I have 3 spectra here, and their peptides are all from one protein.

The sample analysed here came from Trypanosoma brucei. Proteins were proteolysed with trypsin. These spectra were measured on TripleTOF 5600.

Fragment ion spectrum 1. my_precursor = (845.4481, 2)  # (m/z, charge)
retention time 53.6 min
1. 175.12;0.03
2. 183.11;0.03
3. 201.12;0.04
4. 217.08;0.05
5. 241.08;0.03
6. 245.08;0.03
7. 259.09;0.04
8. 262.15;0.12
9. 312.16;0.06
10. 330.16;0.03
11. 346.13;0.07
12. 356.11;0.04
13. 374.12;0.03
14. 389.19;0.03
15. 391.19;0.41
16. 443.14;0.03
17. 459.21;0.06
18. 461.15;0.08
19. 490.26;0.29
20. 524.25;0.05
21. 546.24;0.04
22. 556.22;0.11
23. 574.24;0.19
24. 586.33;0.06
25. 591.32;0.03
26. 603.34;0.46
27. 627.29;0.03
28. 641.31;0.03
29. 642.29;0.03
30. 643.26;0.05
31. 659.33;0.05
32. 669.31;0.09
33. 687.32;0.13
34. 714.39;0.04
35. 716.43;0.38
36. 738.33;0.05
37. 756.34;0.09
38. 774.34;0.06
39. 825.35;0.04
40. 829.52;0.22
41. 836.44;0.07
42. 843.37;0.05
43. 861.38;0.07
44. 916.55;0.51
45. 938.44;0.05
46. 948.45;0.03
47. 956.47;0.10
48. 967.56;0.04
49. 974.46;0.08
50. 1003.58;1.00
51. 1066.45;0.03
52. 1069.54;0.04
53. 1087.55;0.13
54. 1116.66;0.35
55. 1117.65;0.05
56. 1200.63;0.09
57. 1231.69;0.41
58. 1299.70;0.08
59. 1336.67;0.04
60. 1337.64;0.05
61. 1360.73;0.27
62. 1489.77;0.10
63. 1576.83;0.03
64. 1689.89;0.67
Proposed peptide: LSEEDLSSLILVESR
How sure: 99%
Peak annotations: {"y1": 175.12, "y2": 262.15, "y3": 391.19, "y4": 490.26, "y5": 603.34, "y6": 716.43, "y7": 829.52, "y8": 916.55, "y9": 1003.58, "y10": 1116.66, "y11": 1231.69, "y12": 1360.73, "y13": 1489.77, "b2": 201.12, "b3": 330.16, "b4": 459.21, "b5": 574.24, "b6": 687.32, "b7": 774.34, "b8": 861.38, "b9": 974.46, "b10": 1087.55, "b11": 1200.63, "b12": 1299.70, "y5-NH3": 586.33, "b2-H2O": 183.11, "b3-H2O": 312.16, "b5-H2O": 556.22, "b6-H2O": 669.31, "b7-H2O": 756.34, "b8-H2O": 843.37, "b9-H2O": 956.47, "b10-H2O": 1069.54, "a5": 546.24, "a6": 659.33, "parent-H2O++": 836.44, "parent": 1689.89, "int SE": 217.08, "int EE-H2O": 241.08, "int ED": 245.08, "int EE": 259.09, "int EED-H2O": 356.11, "int EED": 374.12, "int SEED": 461.15}

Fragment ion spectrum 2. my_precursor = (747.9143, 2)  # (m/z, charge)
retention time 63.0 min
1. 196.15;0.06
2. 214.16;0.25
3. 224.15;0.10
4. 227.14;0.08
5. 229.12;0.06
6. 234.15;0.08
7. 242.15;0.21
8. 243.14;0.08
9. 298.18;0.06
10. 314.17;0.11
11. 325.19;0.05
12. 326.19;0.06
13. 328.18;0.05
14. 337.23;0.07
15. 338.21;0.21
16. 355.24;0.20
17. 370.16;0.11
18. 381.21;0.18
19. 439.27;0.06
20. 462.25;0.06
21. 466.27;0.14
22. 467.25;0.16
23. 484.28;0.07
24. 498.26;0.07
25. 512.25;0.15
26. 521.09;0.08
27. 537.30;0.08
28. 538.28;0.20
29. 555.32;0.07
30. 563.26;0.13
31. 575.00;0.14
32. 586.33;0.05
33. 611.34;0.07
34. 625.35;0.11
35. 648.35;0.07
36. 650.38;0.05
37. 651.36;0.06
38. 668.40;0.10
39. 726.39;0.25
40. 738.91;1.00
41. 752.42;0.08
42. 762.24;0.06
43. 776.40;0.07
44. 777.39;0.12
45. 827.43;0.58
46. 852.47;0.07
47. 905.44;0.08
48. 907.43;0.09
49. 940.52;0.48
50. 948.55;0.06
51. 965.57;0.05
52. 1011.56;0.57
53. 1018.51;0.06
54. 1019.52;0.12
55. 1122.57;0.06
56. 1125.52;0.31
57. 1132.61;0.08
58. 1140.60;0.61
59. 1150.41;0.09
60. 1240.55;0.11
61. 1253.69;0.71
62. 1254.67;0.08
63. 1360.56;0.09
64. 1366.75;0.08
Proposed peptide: QLLEAITTLMFSK
How sure: 99%
Peak annotations: {"y2": 234.15, "y3": 381.21, "y4": 512.25, "y5": 625.35, "y6": 726.39, "y7": 827.43, "y8": 940.52, "y9": 1011.56, "y10": 1140.60, "y11": 1253.69, "y12": 1366.75, "b2": 242.15, "b3": 355.24, "b4": 484.28, "b5": 555.32, "b6": 668.40, "y8-NH3++": 462.25, "y10-H2O": 1122.57, "b2-H2O": 224.15, "b3-H2O": 337.23, "b3-NH3": 338.21, "b4-H2O": 466.27, "b4-NH3": 467.25, "b5-H2O": 537.30, "b5-NH3": 538.28, "b6-H2O": 650.38, "b7-NH3": 752.42, "b8-H2O": 852.47, "b9-H2O": 965.57, "a2": 214.16, "parent-H2O++": 738.91, "int LE": 243.14, "int LEA": 314.17}

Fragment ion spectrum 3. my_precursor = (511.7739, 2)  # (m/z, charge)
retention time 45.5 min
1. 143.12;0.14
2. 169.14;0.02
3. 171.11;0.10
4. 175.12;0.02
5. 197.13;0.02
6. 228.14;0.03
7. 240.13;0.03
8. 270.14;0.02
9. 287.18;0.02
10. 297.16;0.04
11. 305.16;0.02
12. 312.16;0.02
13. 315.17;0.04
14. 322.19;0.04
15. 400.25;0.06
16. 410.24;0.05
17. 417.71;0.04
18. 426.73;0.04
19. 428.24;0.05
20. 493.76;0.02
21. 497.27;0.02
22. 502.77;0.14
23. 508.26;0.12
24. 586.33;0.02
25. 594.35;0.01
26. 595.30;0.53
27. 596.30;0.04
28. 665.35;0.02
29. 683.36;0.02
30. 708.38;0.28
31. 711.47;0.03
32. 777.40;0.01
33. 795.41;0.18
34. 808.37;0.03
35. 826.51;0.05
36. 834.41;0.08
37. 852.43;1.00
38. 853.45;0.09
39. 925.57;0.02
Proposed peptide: GLGSISWFR
How sure: 99%
Peak annotations: {"y1": 175.12, "y2": 322.19, "y3": 508.26, "y4": 595.30, "y5": 708.38, "y6": 795.41, "y7": 852.43, "y7++": 426.73, "b2": 171.11, "b3": 228.14, "b4": 315.17, "b5": 428.24, "y2-NH3": 305.16, "y6-H2O": 777.40, "y7-H2O": 834.41, "y7-H2O++": 417.71, "b4-H2O": 297.16, "b5-H2O": 410.24, "b6-H2O": 497.27, "b7-H2O": 683.36, "a2": 143.12, "a4": 287.18, "a5": 400.25, "parent-H2O++": 502.77, "y4 isotope": 596.30, "y7 isotope": 853.45}

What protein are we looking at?
Post-transcriptional regulator MKT1 (MKT1, Q587E3).

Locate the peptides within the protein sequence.
LSEEDLSSLILVESR (236-250), GLGSISWFR (416-424), QLLEAITTLMFSK (609-621).

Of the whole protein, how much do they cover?
They account for 37 of the protein's 735 residues (5%).